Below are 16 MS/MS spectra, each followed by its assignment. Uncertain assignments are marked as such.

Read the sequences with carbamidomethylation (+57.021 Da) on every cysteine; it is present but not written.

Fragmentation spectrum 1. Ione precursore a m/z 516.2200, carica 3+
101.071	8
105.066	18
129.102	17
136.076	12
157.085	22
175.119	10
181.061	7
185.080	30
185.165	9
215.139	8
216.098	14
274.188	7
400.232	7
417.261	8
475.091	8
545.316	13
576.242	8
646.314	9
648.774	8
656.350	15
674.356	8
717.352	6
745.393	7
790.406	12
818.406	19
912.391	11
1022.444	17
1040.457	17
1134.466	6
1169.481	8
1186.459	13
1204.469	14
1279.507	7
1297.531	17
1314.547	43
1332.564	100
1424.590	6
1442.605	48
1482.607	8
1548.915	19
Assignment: SIGDDEEGEDEPVR
Confidence: 40%
Could also be: another sequence or form (60%)
Measured neutral mass: 1545.638 Da
Interpreted peaks:
101.071	8 = ?
105.066	18 = ?
129.102	17 = ?
136.076	12 = ?
157.085	22 = ?
175.119	10 = y1
181.061	7 = ?
185.080	30 = ?
185.165	9 = ?
215.139	8 = ?
216.098	14 = ?
274.188	7 = y2
400.232	7 = ?
417.261	8 = ?
475.091	8 = ?
545.316	13 = ?
576.242	8 = ?
646.314	9 = ?
648.774	8 = ?
656.350	15 = ?
674.356	8 = ?
717.352	6 = ?
745.393	7 = ?
790.406	12 = ?
818.406	19 = ?
912.391	11 = y8-H2O
1022.444	17 = ?
1040.457	17 = ?
1134.466	6 = ?
1169.481	8 = ?
1186.459	13 = ?
1204.469	14 = ?
1279.507	7 = ?
1297.531	17 = ?
1314.547	43 = ?
1332.564	100 = ?
1424.590	6 = ?
1442.605	48 = y13-NH3
1482.607	8 = ?
1548.915	19 = ?

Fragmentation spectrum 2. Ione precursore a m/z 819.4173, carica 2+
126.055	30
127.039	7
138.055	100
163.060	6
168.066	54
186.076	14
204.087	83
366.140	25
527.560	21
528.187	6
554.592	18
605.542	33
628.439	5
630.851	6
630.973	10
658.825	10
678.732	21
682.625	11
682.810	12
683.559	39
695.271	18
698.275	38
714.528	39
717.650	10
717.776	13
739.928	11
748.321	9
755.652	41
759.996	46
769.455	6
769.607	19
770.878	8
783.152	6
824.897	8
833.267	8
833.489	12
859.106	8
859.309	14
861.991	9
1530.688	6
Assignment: not identified
Measured neutral mass: 1636.820 Da

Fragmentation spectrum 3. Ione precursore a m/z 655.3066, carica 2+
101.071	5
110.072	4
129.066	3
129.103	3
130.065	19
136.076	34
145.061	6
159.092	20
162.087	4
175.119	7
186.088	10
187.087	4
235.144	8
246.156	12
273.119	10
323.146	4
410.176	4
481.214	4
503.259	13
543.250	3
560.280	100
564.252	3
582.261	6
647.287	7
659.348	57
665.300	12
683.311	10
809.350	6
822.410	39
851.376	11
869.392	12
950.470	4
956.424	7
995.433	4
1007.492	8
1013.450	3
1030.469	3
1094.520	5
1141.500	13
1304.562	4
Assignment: no confident match
Measured neutral mass: 1308.599 Da

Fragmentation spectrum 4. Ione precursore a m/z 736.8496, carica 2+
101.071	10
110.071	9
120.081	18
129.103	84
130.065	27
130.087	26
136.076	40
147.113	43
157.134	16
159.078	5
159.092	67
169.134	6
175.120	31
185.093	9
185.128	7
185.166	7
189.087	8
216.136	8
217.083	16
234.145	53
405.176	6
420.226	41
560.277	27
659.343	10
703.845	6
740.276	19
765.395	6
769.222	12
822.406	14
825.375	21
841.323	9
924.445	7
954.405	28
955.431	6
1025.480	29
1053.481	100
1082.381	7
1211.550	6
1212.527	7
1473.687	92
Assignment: unidentified
Measured neutral mass: 1471.685 Da

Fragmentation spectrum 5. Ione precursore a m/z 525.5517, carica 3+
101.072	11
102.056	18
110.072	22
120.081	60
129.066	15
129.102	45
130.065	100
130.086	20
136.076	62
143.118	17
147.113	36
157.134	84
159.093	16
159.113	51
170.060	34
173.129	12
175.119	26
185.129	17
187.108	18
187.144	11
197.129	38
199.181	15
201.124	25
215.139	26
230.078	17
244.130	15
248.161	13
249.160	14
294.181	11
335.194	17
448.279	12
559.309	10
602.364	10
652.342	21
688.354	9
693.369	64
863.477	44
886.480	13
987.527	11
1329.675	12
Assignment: unknown
Measured neutral mass: 1573.633 Da

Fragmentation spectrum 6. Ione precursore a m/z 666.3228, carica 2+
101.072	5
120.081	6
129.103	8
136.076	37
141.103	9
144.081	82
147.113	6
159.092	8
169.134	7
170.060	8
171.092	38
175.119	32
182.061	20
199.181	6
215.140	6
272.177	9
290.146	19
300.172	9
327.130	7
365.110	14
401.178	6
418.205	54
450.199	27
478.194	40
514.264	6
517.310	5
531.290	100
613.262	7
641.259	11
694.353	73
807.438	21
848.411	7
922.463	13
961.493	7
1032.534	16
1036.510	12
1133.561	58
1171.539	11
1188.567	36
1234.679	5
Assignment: no peptide assigned
Measured neutral mass: 1330.631 Da

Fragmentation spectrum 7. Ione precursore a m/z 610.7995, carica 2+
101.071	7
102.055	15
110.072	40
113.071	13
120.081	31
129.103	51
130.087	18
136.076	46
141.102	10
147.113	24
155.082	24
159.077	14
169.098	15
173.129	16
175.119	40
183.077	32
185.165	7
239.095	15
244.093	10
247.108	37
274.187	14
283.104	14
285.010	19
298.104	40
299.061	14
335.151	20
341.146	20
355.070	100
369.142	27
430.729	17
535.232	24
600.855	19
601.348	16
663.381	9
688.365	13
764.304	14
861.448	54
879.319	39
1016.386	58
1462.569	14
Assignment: no confident match
Measured neutral mass: 1219.584 Da

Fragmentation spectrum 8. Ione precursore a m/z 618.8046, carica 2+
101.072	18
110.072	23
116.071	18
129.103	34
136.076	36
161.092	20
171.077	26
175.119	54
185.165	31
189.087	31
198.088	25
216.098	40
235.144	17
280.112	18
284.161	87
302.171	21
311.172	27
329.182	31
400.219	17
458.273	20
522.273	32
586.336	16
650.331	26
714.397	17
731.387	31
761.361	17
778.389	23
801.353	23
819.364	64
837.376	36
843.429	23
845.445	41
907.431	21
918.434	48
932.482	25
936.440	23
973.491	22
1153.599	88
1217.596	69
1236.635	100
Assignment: unidentified
Measured neutral mass: 1235.595 Da

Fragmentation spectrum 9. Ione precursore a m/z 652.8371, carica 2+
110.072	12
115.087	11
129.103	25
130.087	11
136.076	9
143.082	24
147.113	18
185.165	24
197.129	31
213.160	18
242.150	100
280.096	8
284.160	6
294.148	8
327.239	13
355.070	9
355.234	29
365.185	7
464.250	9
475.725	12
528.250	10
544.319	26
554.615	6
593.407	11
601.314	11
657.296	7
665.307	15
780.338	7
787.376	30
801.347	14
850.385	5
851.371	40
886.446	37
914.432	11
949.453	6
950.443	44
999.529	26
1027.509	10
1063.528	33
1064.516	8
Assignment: no reliable match
Measured neutral mass: 1303.660 Da

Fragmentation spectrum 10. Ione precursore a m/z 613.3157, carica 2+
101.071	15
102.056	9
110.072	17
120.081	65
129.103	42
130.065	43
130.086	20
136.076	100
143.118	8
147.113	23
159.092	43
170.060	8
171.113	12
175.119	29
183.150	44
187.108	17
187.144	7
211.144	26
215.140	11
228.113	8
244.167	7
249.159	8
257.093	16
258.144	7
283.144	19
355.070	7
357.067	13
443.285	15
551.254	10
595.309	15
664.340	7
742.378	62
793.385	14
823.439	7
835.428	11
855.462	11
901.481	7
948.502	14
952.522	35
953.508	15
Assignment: WSPLFGYEVK
Confidence: 95%
Could also be: none close
Error: -0.9 ppm
Source protein: Uncharacterized protein (Tb03.1J15.550, Q57XW8)
Residues: 475-484
Measured neutral mass: 1224.617 Da
Interpreted peaks:
101.071	15 = ?
102.056	9 = imm(E)
110.072	17 = ?
120.081	65 = imm(F)
129.103	42 = y1-H2O
130.065	43 = ?
130.086	20 = y1-NH3
136.076	100 = imm(Y)
143.118	8 = ?
147.113	23 = y1
159.092	43 = imm(W)
170.060	8 = ?
171.113	12 = ?
175.119	29 = ?
183.150	44 = int. PL-CO
187.108	17 = ?
187.144	7 = ?
211.144	26 = int. PL
215.140	11 = ?
228.113	8 = ?
244.167	7 = ?
249.159	8 = ?
257.093	16 = ?
258.144	7 = ?
283.144	19 = ?
355.070	7 = ?
357.067	13 = ?
443.285	15 = ?
551.254	10 = ?
595.309	15 = y5
664.340	7 = ?
742.378	62 = y6
793.385	14 = ?
823.439	7 = ?
835.428	11 = ?
855.462	11 = y7
901.481	7 = ?
948.502	14 = ?
952.522	35 = y8
953.508	15 = ?

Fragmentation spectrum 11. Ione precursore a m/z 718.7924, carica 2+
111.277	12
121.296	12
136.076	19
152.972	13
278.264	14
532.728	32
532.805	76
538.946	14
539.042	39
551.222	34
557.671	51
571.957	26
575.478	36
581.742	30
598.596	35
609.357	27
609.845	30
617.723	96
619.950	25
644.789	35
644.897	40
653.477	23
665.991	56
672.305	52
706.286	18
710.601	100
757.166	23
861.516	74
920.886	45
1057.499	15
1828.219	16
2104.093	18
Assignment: not identified
Measured neutral mass: 1435.570 Da

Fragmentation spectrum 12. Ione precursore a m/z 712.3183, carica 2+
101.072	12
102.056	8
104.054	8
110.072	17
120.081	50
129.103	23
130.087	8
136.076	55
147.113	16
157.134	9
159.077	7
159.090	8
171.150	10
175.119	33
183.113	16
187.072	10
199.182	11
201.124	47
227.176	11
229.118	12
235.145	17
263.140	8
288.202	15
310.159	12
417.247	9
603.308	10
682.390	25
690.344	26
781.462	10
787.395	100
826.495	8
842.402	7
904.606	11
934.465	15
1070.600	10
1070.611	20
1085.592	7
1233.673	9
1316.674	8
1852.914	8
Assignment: none found
Measured neutral mass: 1422.622 Da

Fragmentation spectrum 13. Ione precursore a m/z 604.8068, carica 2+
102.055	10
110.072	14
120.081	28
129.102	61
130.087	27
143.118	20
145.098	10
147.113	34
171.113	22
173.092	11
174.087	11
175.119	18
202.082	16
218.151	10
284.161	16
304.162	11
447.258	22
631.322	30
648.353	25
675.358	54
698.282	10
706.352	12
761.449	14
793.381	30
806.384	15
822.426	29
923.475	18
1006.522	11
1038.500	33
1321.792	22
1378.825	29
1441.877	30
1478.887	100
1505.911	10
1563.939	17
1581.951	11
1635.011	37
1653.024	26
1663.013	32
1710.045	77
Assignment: VADTFAPQGFR
Confidence: 95%
Could also be: none close
Error: +0.4 ppm
Source protein: SET domain-containing protein (Tb05.26K5.540, Q57ZV3)
Residues: 246-256
Measured neutral mass: 1207.599 Da
Interpreted peaks:
102.055	10 = ?
110.072	14 = ?
120.081	28 = imm(F)
129.102	61 = ?
130.087	27 = ?
143.118	20 = a2
145.098	10 = ?
147.113	34 = ?
171.113	22 = b2
173.092	11 = ?
174.087	11 = ?
175.119	18 = y1
202.082	16 = ?
218.151	10 = ?
284.161	16 = ?
304.162	11 = ?
447.258	22 = ?
631.322	30 = ?
648.353	25 = ?
675.358	54 = y6
698.282	10 = ?
706.352	12 = ?
761.449	14 = ?
793.381	30 = ?
806.384	15 = ?
822.426	29 = y7
923.475	18 = y8
1006.522	11 = ?
1038.500	33 = y9
1321.792	22 = ?
1378.825	29 = ?
1441.877	30 = ?
1478.887	100 = ?
1505.911	10 = ?
1563.939	17 = ?
1581.951	11 = ?
1635.011	37 = ?
1653.024	26 = ?
1663.013	32 = ?
1710.045	77 = ?

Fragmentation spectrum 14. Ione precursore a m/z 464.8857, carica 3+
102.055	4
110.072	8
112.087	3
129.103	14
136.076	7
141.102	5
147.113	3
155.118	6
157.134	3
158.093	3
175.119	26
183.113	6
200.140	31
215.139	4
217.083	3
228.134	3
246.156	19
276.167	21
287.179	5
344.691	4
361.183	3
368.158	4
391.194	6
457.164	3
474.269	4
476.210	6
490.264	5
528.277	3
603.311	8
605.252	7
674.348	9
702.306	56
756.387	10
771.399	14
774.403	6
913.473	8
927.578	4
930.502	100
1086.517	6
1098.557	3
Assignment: TEHLTSSM[+15.9949]VDTR
Confidence: 90%
Could also be: none close
Error: +0.1 ppm
Source protein: 40S ribosomal protein S18, putative (Tb10.70.1730, Q38B69)
Residues: 96-107
Measured neutral mass: 1391.635 Da
Interpreted peaks:
102.055	4 = imm(E)
110.072	8 = imm(H)
112.087	3 = imm(R-NH3)
129.103	14 = ?
136.076	7 = ?
141.102	5 = ?
147.113	3 = ?
155.118	6 = ?
157.134	3 = ?
158.093	3 = y1-NH3
175.119	26 = y1
183.113	6 = ?
200.140	31 = ?
215.139	4 = ?
217.083	3 = ?
228.134	3 = ?
246.156	19 = ?
276.167	21 = y2
287.179	5 = ?
344.691	4 = ?
361.183	3 = ?
368.158	4 = b3
391.194	6 = y3
457.164	3 = ?
474.269	4 = ?
476.210	6 = ?
490.264	5 = y4
528.277	3 = ?
603.311	8 = ?
605.252	7 = ?
674.348	9 = ?
702.306	56 = ?
756.387	10 = ?
771.399	14 = ?
774.403	6 = ?
913.473	8 = ?
927.578	4 = ?
930.502	100 = ?
1086.517	6 = ?
1098.557	3 = y10-CH4SO

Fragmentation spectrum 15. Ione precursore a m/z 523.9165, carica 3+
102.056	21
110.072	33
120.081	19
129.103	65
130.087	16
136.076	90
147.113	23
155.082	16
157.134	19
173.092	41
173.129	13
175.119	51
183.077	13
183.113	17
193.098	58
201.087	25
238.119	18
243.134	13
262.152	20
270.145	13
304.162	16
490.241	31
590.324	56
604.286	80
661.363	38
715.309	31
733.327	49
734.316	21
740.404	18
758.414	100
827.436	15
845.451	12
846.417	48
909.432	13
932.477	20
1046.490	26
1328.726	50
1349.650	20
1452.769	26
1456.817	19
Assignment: GYGFVHFKDDDAAK
Confidence: 90%
Could also be: none close
Error: +1.1 ppm
Source protein: Polyadenylate-binding protein (Tb09.211.0930, Q38E63)
Residues: 150-163
Measured neutral mass: 1568.728 Da
Interpreted peaks:
102.056	21 = ?
110.072	33 = imm(H)
120.081	19 = imm(F)
129.103	65 = y1-H2O
130.087	16 = y1-NH3
136.076	90 = imm(Y)
147.113	23 = y1
155.082	16 = ?
157.134	19 = ?
173.092	41 = ?
173.129	13 = ?
175.119	51 = ?
183.077	13 = ?
183.113	17 = ?
193.098	58 = a2
201.087	25 = ?
238.119	18 = ?
243.134	13 = ?
262.152	20 = ?
270.145	13 = ?
304.162	16 = ?
490.241	31 = ?
590.324	56 = ?
604.286	80 = ?
661.363	38 = ?
715.309	31 = ?
733.327	49 = ?
734.316	21 = ?
740.404	18 = ?
758.414	100 = ?
827.436	15 = ?
845.451	12 = ?
846.417	48 = ?
909.432	13 = y8
932.477	20 = ?
1046.490	26 = y9
1328.726	50 = ?
1349.650	20 = y12
1452.769	26 = ?
1456.817	19 = ?

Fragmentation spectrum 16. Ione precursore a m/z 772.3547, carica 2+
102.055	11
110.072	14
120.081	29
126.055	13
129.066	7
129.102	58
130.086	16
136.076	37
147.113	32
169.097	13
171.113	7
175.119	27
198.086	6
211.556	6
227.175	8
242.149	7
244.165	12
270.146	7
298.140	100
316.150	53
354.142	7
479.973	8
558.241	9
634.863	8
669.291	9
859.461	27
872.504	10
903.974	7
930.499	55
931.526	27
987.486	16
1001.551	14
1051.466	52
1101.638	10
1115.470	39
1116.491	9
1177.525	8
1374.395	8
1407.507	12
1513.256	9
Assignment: DSLIPTM[+15.9949]TPDYM[+15.9949]K
Confidence: 90%
Could also be: none close
Error: +0.2 ppm
Source protein: Protein YIPF (Tb06.28P18.270, Q585Q6)
Residues: 183-195
Measured neutral mass: 1542.695 Da
Interpreted peaks:
102.055	11 = ?
110.072	14 = ?
120.081	29 = ?
126.055	13 = ?
129.066	7 = ?
129.102	58 = y1-H2O
130.086	16 = y1-NH3
136.076	37 = imm(Y)
147.113	32 = y1
169.097	13 = ?
171.113	7 = ?
175.119	27 = ?
198.086	6 = ?
211.556	6 = ?
227.175	8 = ?
242.149	7 = ?
244.165	12 = ?
270.146	7 = ?
298.140	100 = b3-H2O
316.150	53 = b3
354.142	7 = ?
479.973	8 = ?
558.241	9 = y9^2+
634.863	8 = ?
669.291	9 = y5
859.461	27 = ?
872.504	10 = ?
903.974	7 = ?
930.499	55 = ?
931.526	27 = ?
987.486	16 = ?
1001.551	14 = ?
1051.466	52 = ?
1101.638	10 = ?
1115.470	39 = y9
1116.491	9 = ?
1177.525	8 = ?
1374.395	8 = ?
1407.507	12 = ?
1513.256	9 = ?

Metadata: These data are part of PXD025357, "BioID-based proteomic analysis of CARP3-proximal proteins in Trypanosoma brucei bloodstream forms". The material is from Trypanosoma brucei. Enzyme: trypsin. Data acquired on Q Exactive. The software merged each recognised isotope cluster into one peak at charge 1.